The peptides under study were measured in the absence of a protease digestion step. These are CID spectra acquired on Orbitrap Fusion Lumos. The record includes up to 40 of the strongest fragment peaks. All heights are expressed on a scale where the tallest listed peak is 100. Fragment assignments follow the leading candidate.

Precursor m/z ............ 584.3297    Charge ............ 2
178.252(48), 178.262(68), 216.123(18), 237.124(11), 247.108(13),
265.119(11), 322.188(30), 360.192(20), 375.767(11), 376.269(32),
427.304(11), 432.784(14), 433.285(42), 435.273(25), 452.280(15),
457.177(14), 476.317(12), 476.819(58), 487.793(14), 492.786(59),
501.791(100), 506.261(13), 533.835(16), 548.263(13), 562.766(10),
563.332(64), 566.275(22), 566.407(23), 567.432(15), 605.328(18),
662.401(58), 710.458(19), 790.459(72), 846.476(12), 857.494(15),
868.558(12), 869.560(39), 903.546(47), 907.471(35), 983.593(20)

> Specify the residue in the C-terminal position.
Phenylalanine, F.

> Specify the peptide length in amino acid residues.
9 residues.

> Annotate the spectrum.
y2 322.188, y3 435.273, y4 563.332, y5 662.401, y6 790.459, y7 903.546, y7^2+ 452.280, b2 265.119, b4 506.261, b5 605.328, b7 846.476, b8^2+ 501.791, b2-H2O 247.108, b3-H2O 360.192, b8-H2O^2+ 492.786, a2 237.124

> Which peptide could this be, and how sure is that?
1. YTIQVQLRF, probability 99%

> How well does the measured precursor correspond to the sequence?
The calculated m/z comes out at 584.3297, for an error of 0.0 ppm.

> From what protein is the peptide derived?
E3 SUMO-protein ligase PIAS3 (PIAS3, Q9Y6X2), residues 186 to 194.

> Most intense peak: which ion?
m/z 501.791 is b8^2+: the first 8 residues (YTIQVQLR), charge 2+.

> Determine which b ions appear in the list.
b2, b4, b5, b7 and b8.